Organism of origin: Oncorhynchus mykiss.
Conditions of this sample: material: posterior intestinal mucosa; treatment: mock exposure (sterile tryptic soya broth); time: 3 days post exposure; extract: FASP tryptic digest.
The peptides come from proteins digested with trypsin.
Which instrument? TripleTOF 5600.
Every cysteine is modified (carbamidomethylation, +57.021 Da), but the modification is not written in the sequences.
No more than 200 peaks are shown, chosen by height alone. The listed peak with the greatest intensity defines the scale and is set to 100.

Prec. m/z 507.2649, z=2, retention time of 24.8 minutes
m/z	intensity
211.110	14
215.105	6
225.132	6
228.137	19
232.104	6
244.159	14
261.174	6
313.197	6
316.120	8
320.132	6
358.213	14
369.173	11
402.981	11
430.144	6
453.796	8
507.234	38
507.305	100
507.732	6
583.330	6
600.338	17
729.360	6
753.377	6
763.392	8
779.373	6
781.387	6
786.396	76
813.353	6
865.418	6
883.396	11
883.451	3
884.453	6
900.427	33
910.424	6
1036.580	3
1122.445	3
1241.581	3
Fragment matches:
358.213  y3 +NPK
600.338  y5 +EI
786.396  y7 +GE
900.427  y8 +N
228.137  b2 +LN
211.110  b2-NH3
Sequences that fit:
- LNGEEINPK (95%)
PTMs: none
Molecular formula: C43H72N12O16
Calculated monoisotopic mass: 1012.5189 Da
Precursor error: -3.6 ppm
Share of listed intensity explained: 35%
Cleavages seen: 4 of 8
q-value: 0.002
Order taken from the database: G3-E4, E5-I6, N7-K9